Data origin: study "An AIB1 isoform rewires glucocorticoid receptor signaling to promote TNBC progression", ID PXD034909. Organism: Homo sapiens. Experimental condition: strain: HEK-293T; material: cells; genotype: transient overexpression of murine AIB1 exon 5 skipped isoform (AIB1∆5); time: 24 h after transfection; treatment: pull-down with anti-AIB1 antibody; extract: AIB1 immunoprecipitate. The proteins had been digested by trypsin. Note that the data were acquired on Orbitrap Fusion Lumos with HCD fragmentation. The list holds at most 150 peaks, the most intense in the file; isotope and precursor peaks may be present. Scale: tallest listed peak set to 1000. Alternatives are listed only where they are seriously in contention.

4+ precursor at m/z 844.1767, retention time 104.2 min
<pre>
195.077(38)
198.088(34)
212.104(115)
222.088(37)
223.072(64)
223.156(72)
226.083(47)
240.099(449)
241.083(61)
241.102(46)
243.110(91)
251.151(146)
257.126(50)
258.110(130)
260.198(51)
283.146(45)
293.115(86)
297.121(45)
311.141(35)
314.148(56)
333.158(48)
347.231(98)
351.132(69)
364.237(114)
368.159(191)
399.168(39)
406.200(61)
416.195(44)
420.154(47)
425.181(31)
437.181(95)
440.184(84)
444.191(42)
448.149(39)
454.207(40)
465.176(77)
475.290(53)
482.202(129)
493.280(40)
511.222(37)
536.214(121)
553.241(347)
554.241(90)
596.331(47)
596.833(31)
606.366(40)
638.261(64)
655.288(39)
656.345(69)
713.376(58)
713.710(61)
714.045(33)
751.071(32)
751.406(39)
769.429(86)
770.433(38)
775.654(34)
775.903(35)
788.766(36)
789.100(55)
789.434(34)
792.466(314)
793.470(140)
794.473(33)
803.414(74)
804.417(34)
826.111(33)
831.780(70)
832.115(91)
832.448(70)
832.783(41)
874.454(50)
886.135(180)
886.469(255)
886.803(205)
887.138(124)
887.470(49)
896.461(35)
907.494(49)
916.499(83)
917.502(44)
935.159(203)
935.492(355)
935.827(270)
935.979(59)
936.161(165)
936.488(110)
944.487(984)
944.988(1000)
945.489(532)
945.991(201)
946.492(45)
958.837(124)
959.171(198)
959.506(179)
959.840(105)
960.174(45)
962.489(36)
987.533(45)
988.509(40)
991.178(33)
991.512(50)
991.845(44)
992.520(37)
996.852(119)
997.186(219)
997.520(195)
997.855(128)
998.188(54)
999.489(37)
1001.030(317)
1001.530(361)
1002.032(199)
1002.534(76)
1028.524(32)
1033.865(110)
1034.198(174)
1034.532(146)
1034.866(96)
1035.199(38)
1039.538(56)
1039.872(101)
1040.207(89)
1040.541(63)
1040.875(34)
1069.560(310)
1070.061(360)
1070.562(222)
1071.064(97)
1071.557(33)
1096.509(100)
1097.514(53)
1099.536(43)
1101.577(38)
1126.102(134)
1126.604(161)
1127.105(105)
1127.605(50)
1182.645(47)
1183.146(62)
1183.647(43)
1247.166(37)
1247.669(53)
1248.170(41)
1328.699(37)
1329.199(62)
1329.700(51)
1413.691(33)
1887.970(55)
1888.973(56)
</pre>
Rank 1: EQQNAFYEILHLPNLNEEQRN(deam)GFIQSLK
Est. probability: 0.98
Other candidates: -
Modified residues: deamidation on N21
Calculated mass: 3372.6739 Da
Labelled peaks: 212.104 PN internal | 223.156 LH-CO internal | 240.099 b2-H2O | 241.083 b2-NH3 | 241.102 b2-H2O M+1 | 243.110 QN internal | 251.151 LH internal | 257.126 QQ internal | 258.110 b2 | 260.198 y2 | 283.146 FY-CO internal | 293.115 YE internal | 311.141 FY internal | 314.148 QNA internal | 333.158 NAF internal | 347.231 y3 | 364.237 ILH internal | 368.159 b3-H2O | 406.200 YEI internal | 440.184 FYE internal | 475.290 y4 | 482.202 b4-H2O | 493.280 EILH internal | 511.222 AFYE internal | 553.241 b5-H2O | 554.241 b5-H2O M+1 | 596.331 y10(2+) | 596.833 y10(2+) M+1 | 713.376 y18(3+) | 713.710 y18(3+) M+1 | 714.045 y18(3+) M+2 | 751.071 y19(3+) | 751.406 y19(3+) M+1 | 788.766 y20(3+) | 789.100 y20(3+) M+1 | 789.434 y20(3+) M+2 | 792.466 y7 | 793.470 y7 M+1 | 794.473 y7 M+2 | 831.780 y21(3+) | 832.115 y21(3+) M+1 | 832.448 y21(3+) M+2 | 832.783 y21(3+) M+3 | 886.135 y22(3+) | 886.469 y22(3+) M+1 | 886.803 y22(3+) M+2 | 887.138 y22(3+) M+3 | 907.494 y8 | 935.159 y23(3+) | 935.492 y23(3+) M+1 | 935.827 y23(3+) M+2 | 935.979 y16-NH3(2+) | 936.161 y23(3+) M+3 | 936.488 y16-NH3(2+) M+1 | 944.487 y16(2+) | 944.988 y16(2+) M+1 | 945.489 y16(2+) M+2 | 945.991 y16(2+) M+3 | 958.837 y24(3+) | 959.171 y24(3+) M+1 | 959.506 y24(3+) M+2 | 959.840 y24(3+) M+3 | 996.852 y25(3+) | 997.186 y25(3+) M+1 | 997.520 y25(3+) M+2 | 997.855 y25(3+) M+3 | 1001.030 y17(2+) | 1001.530 y17(2+) M+1 | 1002.032 y17(2+) M+2 | 1002.534 y17(2+) M+3 | 1039.538 y26(3+) | 1039.872 y26(3+) M+1 | 1040.207 y26(3+) M+2 | 1040.541 y26(3+) M+3 | 1069.560 y18(2+) | 1070.061 y18(2+) M+1 | 1070.562 y18(2+) M+2 | 1071.064 y18(2+) M+3 | 1126.102 y19(2+) | 1126.604 y19(2+) M+1 | 1127.105 y19(2+) M+2 | 1127.605 y19(2+) M+3 | 1182.645 y20(2+) | 1183.146 y20(2+) M+1 | 1183.647 y20(2+) M+2 | 1247.166 y21(2+) | 1247.669 y21(2+) M+1 | 1248.170 y21(2+) M+2 | 1328.699 y22(2+) | 1329.199 y22(2+) M+1 | 1329.700 y22(2+) M+2 | 1887.970 y16 | 1888.973 y16 M+1